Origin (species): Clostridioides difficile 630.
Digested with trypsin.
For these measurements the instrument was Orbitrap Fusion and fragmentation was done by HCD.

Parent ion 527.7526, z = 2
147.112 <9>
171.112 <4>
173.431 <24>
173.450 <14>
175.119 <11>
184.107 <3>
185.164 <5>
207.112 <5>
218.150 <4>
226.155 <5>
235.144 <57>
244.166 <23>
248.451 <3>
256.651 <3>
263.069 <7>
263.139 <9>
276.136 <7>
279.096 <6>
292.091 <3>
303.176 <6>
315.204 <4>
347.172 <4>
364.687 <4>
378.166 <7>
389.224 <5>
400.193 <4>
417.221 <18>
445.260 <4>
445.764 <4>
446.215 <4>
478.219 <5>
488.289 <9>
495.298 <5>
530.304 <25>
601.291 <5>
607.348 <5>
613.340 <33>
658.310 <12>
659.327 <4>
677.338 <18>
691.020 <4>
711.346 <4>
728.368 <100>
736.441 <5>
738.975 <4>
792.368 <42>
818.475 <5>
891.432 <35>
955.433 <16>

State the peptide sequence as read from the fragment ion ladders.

For precursor m/z 527.7526 and charge 2+: neutral mass 1053.491 Da.

The y-ion series, read from the C-terminus, with a start of 19.018 (water plus a proton):
y1 175.119: +156.101 = R
y2 303.176: +128.057 = Q
y3 417.221: +114.045 = N
y4 530.304: +113.083 = L/I
y5 677.338: +147.034 = M(+15.99)
y6 792.368: +115.030 = D
y7 955.433: +163.065 = Y
Between the last y ion and the whole peptide (MH+): 99.06 = V

b ladder, read from the N-terminal end, beginning with a proton (1.007):
b2 263.139: +262.132 = tentatively V + Y, order unknown
b3 378.166: +115.027 = D

Matched peptide: VYDM(+15.99)LNQR. Calculated mass: 1053.491 Da. Telling L from I takes more than these masses.

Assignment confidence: 0.99
Fragment annotation: 175.119 = y1+ | 303.176 = y2+ | 417.221 = y3+ | 530.304 = y4+ | 677.338 = y5+ | 792.368 = y6+ | 955.433 = y7+ | 478.219 = y7++ | 263.139 = b2+ | 378.166 = b3+ | 400.193 = y3-NH3+ | 613.340 = y5-CH4SO+ | 728.368 = y6-CH4SO+ | 891.432 = y7-CH4SO+ | 235.144 = a2+
Apparently also in the isolation window: M(+15.99)KIVIDGM(+15.99)GGDNAPK/3 at m/z 526.59, with 147.112 = y1+ | 244.166 = y2+ | 276.136 = b2+ | 315.204 = y3+ | 389.224 = b3+ | 488.289 = b4+ | 601.291 = y6+